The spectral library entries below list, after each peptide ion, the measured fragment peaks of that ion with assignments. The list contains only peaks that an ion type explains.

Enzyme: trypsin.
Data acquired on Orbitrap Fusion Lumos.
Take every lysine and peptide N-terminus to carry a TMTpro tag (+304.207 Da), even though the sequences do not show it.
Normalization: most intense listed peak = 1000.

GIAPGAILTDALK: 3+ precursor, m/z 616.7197
141.102, 104 internal AP-CO
169.097, 124 internal AP
226.118, 69 internal APG
288.119, 116 internal TDA
451.319, 861 y1+
475.319, 138 b2+
546.356, 786 b3+
564.402, 476 y2+
635.442, 234 y3+
700.430, 324 b5+
743.475, 121 a6+
750.469, 213 y4+
771.467, 1000 b6+
851.515, 208 y5+
884.552, 465 b7+
964.601, 94 y6+
Confidence: secure